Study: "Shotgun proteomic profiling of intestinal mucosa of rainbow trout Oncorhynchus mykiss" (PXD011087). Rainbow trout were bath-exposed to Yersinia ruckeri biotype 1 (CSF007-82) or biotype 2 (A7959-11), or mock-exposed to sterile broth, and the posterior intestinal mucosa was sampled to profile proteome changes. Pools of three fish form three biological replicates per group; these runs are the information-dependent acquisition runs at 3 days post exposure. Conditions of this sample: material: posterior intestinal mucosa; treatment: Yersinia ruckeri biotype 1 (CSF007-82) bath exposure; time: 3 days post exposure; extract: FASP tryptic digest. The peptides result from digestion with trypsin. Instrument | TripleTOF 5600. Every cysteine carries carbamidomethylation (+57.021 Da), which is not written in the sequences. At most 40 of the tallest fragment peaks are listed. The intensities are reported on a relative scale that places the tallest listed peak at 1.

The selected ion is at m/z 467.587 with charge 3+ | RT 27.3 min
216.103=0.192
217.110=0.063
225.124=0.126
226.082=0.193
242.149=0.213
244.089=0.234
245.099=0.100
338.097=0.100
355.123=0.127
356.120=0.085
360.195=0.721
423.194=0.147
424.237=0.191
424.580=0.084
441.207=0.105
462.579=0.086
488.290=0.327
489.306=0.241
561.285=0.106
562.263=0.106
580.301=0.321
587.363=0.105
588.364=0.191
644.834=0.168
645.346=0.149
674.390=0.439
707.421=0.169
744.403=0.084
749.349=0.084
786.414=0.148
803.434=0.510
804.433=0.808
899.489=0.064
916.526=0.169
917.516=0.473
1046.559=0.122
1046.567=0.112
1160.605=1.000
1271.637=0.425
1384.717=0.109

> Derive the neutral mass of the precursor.
Subtract 1.00728 from the m/z and multiply the result by 3: 1399.739 Da.

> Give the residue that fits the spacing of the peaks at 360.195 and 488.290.
The difference is 128.095, which corresponds to lysine (K), residue mass 128.095.

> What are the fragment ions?
360.195 = y3 +GQR; 488.290 = y4 +K; 587.363 = y5 +V; 674.390 = y6 +S; 803.434 = y7 +E; 916.526 = y8 +I; 580.301 = y10^2+ +NE; 242.149 = b2 +LQ; 786.414 = y7-NH3; 899.489 = y8-NH3; 225.124 = b2-NH3

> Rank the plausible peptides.
LQNEIESVKGQR, 0.99

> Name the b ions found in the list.
b2.